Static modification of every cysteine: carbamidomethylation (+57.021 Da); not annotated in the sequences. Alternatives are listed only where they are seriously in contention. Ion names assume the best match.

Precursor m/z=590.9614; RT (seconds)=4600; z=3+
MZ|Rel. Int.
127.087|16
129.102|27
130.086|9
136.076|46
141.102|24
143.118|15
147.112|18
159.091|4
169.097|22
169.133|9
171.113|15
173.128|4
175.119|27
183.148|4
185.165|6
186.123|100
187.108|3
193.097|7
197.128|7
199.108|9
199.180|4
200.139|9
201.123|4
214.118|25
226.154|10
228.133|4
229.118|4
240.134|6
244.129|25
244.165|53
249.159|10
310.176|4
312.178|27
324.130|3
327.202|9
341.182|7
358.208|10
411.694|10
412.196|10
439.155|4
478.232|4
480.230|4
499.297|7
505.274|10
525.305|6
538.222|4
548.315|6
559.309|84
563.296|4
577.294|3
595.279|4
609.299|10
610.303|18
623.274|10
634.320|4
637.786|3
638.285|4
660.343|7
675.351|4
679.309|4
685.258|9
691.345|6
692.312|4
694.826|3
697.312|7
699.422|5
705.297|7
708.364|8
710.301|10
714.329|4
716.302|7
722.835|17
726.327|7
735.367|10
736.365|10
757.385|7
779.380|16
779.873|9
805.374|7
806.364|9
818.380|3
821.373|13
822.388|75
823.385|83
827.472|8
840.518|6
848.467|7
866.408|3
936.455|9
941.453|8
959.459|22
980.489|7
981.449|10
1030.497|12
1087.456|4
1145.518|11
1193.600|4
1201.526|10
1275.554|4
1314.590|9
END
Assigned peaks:
- 147.112: y1
- 244.165: y2
- 358.208: y3
- 505.274: y4
- 634.320: y5
- 735.367: y6
- 822.388: y7
- 959.459: y8
- 480.230: y8^2
- 1030.497: y9
- 1145.518: y10
- 637.786: y11^2
- 722.835: y13^2
- 779.380: y14^2
- 214.118: b2
- 327.202: b3
- 129.102: y1-H2O
- 130.086: y1-NH3
- 226.154: y2-H2O
- 341.182: y3-NH3
- 805.374: y7-NH3
- 941.453: y8-H2O
- 714.329: y13-NH3^2
- 310.176: b3-NH3
- 186.123: a2
- 324.130: int. DAH
- 638.285: y11^2 13C
Peptide call: NVLGLEDAHSTEFNPK
Confidence in the match: 0.99
PTMs: none
Formula: C77H119N21O27
Precursor mass error: +2.2 ppm
Intensity explained: 38%
Bonds covered: 13 of 15
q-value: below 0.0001
Observed mass: 1769.862 Da
Residues the ladder does not order: N1-V2, G4-L5

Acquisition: The sample was sourced from Mytilus edulis. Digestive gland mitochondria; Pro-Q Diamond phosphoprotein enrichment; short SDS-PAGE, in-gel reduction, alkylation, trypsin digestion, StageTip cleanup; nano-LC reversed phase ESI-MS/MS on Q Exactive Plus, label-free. Enzyme: trypsin.